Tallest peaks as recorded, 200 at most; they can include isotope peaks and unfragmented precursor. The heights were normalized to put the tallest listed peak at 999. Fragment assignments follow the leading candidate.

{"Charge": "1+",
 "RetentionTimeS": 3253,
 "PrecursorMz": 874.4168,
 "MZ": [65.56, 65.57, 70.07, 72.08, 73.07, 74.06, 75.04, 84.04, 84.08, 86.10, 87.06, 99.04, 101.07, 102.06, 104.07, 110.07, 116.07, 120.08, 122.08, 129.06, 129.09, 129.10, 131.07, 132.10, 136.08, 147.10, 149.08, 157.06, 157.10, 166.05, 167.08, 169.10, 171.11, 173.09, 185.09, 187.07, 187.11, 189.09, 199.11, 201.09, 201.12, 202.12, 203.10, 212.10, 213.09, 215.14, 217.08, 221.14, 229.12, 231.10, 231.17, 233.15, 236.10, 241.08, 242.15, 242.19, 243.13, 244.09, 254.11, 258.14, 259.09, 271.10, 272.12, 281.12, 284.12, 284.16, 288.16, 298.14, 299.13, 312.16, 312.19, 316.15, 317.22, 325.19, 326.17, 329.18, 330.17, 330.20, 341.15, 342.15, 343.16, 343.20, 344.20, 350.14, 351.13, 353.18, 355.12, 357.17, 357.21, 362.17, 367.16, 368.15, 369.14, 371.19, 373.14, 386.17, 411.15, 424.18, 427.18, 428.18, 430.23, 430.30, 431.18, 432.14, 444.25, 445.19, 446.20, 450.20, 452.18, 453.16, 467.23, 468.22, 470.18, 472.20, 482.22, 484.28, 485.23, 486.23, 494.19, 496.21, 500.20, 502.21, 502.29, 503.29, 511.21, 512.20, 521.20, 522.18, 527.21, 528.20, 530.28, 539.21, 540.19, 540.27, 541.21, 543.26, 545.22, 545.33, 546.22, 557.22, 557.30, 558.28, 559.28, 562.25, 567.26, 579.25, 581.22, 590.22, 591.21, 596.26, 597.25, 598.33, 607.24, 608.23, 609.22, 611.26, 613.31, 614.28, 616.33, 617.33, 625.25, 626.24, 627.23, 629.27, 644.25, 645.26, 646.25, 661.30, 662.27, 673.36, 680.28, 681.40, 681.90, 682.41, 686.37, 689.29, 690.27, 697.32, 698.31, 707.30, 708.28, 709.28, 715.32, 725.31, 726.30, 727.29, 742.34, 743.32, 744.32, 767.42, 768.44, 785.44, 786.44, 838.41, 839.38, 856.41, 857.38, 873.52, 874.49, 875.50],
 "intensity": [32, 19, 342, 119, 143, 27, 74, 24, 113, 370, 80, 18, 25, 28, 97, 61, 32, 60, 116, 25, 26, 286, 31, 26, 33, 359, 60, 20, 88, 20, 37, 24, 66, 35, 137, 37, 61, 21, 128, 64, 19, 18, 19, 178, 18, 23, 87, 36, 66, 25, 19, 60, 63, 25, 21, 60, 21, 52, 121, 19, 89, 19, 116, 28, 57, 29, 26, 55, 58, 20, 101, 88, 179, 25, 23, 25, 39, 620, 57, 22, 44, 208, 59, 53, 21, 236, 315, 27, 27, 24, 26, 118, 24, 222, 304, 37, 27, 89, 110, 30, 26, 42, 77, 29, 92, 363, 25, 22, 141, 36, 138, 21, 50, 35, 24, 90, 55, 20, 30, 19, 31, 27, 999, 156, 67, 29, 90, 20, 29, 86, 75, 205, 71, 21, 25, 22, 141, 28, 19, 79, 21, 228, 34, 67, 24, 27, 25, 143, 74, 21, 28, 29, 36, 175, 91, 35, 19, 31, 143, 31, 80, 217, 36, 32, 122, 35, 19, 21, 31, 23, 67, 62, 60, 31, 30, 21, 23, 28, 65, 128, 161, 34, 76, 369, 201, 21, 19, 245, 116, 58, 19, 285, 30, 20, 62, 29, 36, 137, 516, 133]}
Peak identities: 132.10 (y1 +L), 231.17 (y2 +V), 502.29 (y5 +PSS), 616.33 (y6 +N), 259.09 (b2 +EE), 373.14 (b3 +N), 470.18 (b4 +P), 557.22 (b5 +S), 644.25 (b6 +S), 743.32 (b7 +V), 484.28 (y5-H2O), 598.33 (y6-H2O), 452.18 (b4-H2O), 453.16 (b4-NH3), 539.21 (b5-H2O), 540.19 (b5-NH3), 626.24 (b6-H2O), 627.23 (b6-NH3), 725.31 (b7-H2O), 726.30 (b7-NH3), 102.06 (a1), 231.10 (a2), 715.32 (a7), 856.41 (parent-H2O), 857.38 (parent-NH3), 254.11 (int PSS-H2O), 272.12 (int PSS), 281.12 (int NPS-H2O), 299.13 (int NPS), 341.15 (int ENP), 371.19 (int PSSV), 386.17 (int NPSS), 428.18 (int ENPS), 70.07 (imm(P)), 72.08 (imm(V)), 84.04 (imm(E-H2O)), 86.10 (imm(L/I)), 87.06 (imm(N)), 342.15 (int ENP M+1), 503.29 (y5 M+1), 617.33 (y6 M+1), 645.26 (b6 M+1), 744.32 (b7 M+1)
Interpretation: EENPSSVL (prob. 0.99)
Molecular formula: C36H59N9O16
Cleavages seen: 6 of 7
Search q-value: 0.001
Source protein: Glucocorticoid receptor (NR3C1, P04150)
Protein positions: 12-19
Species: Homo sapiens
Neutral mass: 873.410 Da
Stretches of unproven order: none

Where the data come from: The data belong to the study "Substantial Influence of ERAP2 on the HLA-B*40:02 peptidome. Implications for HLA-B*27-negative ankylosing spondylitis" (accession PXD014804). Source species: Homo sapiens. The sample: strain: HMy2.C1R transfected with HLA-B*40:02; material: B lymphoblastoid cells; extract: HLA class I-bound peptides (W6/32 immunoaffinity, acid elution). No protease was used to prepare these peptides. The spectra come from Q Exactive, and fragmentation was by HCD.